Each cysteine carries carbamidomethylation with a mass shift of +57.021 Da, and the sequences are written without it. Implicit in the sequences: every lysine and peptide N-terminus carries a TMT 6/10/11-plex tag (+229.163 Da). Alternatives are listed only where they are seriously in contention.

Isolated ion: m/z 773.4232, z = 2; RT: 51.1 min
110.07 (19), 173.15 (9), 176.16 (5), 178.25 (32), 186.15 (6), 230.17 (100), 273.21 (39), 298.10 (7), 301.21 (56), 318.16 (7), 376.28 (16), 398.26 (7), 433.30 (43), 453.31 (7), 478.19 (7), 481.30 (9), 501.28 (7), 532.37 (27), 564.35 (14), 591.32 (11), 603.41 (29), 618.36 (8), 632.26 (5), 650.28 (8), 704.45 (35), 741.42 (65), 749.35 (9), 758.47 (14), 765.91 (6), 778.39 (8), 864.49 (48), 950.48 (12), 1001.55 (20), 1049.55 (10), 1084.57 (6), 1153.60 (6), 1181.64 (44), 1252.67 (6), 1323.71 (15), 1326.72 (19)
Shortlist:
1. APM[Oxidation]HCTAVGK (confidence 0.99)
Chemical formula: C60[13C]8H114N16[15N]2O18S2; Matched intensity: 76%; Bond coverage: 9 of 9; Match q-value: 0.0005; Taxon: Desulfitobacterium hafniense; Precursor neutral mass: 1544.832 Da
Matched peaks:
376.28 y1+
433.30 y2+
532.37 y3+
603.41 y4+
704.45 y5+
864.49 y6+
1001.55 y7+
501.28 y7++
301.21 b1+
398.26 b2+
1181.64 y9-CH4SO+
481.30 b3-CH4SO+
618.36 b4-CH4SO+
778.39 b5-CH4SO+
950.48 b7-CH4SO+
1049.55 b8-CH4SO+
273.21 a1+
741.42 p-CH4SO++
298.10 int. HC
110.07 imm H
230.17 whole tag

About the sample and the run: The biological material was derived from Desulfitobacterium hafniense DCB-2. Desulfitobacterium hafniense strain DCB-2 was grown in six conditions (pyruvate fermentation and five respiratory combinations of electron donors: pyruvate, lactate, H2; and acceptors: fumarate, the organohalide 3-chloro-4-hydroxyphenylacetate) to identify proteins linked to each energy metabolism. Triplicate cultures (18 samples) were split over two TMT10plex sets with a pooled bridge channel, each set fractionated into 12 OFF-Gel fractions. The sample: strain: DCB-2; material: cells; extract: OFF-Gel peptide fraction; fraction: 12. Digestion of the proteins employed trypsin. Fragmentation by HCD; spectra measured on Orbitrap Fusion Lumos.